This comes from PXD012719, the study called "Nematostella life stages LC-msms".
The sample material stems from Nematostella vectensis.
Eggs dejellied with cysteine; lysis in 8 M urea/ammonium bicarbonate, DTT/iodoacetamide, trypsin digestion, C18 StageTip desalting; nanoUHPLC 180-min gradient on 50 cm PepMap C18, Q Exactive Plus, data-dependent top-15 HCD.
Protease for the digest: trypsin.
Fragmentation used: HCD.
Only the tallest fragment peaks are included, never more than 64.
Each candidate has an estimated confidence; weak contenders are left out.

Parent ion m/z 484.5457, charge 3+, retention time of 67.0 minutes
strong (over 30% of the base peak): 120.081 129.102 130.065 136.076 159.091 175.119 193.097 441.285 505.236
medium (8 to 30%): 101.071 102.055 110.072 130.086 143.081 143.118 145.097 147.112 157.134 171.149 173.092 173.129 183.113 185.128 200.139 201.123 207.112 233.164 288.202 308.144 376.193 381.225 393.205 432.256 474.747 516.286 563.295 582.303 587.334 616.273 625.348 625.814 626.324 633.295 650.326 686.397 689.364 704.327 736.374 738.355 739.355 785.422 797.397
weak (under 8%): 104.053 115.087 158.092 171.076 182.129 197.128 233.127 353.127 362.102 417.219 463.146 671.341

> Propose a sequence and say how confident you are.
VTDMDWAQESNR
P(correct): 0.99

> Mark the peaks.
mz,ion
101.07,imm Q
102.06,imm E
104.05,imm M
158.09,y1-NH3
159.09,imm W
173.13,a2
175.12,y1
183.11,b2-H2O
201.12,b2
308.14,y5-H2O++
362.10,int(DMD)
376.19,y3
463.15,int(TDMD)
505.24,y4
616.27,y5-NH3
633.30,y5
704.33,y6

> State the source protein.
Actin-related protein 2/3 complex subunit (NEMVEDRAFT_v1g236117, A7SZA7), residues 58 to 69.

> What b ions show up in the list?
b2.